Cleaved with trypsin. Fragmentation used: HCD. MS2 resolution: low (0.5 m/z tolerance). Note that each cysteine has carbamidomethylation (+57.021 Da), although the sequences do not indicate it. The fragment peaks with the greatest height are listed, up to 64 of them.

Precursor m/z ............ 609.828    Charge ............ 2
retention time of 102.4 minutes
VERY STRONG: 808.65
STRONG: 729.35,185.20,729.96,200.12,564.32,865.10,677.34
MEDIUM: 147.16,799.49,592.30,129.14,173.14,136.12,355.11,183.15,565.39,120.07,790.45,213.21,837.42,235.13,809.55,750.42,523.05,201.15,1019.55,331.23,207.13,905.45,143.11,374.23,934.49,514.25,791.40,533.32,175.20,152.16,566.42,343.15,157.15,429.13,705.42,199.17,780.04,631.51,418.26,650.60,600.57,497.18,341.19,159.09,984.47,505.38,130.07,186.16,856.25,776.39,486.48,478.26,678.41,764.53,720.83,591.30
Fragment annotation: 129.14 = y1-H2O, 147.16 = y1, 183.15 = b2-NH3, 200.12 = b2, 374.23 = y3, 429.13 = b4, 514.25 = a5, 564.32 = y4, 677.34 = y5, 678.41 = y5 isotope, 790.45 = y6, 791.40 = y6 isotope, 905.45 = y7, 1019.55 = y8
Best candidate: AQNDLIW(kyn)NIK (prob. 0.90)
Molecular formula: C54H87N15O17
Calculated monoisotopic mass: 1217.6404 Da
Matched intensity: 23%
Backbone bonds with an ion: 7 of 9
Residues whose order the peaks leave open: A1-Q2, N8-I9